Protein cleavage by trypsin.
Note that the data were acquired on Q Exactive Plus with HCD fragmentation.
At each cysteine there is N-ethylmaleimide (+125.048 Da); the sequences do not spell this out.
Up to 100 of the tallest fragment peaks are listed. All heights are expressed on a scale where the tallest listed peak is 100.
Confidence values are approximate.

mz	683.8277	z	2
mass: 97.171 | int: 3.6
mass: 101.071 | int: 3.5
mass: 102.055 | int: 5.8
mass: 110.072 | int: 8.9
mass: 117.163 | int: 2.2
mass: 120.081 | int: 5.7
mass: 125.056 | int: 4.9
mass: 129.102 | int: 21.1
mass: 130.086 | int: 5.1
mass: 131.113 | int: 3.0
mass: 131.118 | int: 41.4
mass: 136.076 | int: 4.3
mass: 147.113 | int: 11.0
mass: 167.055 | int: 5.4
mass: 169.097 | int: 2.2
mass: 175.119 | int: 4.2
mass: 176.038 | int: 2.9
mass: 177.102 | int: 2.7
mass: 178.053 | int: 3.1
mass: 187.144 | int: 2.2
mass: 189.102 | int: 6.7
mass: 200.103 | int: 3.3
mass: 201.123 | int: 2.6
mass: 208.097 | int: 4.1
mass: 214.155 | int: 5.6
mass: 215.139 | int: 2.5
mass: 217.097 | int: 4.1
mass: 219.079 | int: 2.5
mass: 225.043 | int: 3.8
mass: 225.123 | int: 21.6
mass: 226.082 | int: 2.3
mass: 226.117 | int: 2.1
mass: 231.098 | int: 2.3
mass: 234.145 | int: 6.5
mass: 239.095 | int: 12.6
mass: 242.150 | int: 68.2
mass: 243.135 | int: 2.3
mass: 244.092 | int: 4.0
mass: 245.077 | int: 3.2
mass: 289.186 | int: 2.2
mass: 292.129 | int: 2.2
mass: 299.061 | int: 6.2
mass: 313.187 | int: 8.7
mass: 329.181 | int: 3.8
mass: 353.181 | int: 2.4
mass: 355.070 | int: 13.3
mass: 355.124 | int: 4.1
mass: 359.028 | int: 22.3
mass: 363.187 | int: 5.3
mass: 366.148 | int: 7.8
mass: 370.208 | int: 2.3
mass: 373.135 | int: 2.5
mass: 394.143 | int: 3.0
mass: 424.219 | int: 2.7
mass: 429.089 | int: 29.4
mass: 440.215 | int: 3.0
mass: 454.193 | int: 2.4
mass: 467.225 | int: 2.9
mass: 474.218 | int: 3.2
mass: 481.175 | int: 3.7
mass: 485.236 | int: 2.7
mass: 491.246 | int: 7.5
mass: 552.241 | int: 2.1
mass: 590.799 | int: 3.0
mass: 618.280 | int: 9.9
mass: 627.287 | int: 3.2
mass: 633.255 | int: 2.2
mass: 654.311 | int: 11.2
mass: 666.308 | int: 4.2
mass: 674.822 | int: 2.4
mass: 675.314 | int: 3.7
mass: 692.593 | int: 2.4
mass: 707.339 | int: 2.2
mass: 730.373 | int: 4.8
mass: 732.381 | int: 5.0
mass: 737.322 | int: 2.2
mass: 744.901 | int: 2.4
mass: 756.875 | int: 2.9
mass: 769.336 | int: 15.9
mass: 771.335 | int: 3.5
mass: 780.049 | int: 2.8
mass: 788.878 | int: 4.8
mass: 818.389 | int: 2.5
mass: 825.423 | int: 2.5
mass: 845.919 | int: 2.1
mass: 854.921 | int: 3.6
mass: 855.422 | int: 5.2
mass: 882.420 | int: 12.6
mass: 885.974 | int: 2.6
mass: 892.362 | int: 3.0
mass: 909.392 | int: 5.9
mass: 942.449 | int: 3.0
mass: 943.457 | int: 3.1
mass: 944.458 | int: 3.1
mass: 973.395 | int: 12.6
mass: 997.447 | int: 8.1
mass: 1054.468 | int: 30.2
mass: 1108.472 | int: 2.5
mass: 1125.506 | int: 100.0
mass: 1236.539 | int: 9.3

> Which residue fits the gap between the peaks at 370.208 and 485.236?
Spacing 115.028 -> aspartate (D), residue mass 115.027.

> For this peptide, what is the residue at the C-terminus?
Lysine, i.e. K.

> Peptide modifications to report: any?
Modifications to report: none.

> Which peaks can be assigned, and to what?
147.113 y1, 234.145 y2, 363.187 y3, 491.246 y4, 654.311 y5, 769.336 y6, 882.420 y7, 997.447 y8, 1054.468 y9, 1125.506 y10, 627.287 y11^2+, 242.150 b2, 313.187 b3, 370.208 b4, 485.236 b5, 129.102 y1-H2O, 130.086 y1-NH3, 474.218 y4-NH3, 1108.472 y10-NH3, 1236.539 y11-NH3, 618.280 y11-H2O^2+, 225.123 b2-NH3, 353.181 b4-NH3, 467.225 b5-H2O, 214.155 a2, 674.822 precursor-H2O^2+, 675.314 precursor-NH3^2+, 200.103 int QA, 244.092 int AGD, 292.129 int YQ, 101.071 imm. Q, 102.055 imm. E, 136.076 imm. Y

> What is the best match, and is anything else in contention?
LQAGDIDYQESK (prob. 0.99)

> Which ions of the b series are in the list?
b2, b3, b4 and b5.

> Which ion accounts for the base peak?
What appears at m/z 1125.506 is y10, namely the last 10 residues (AGDIDYQESK), charge 1+.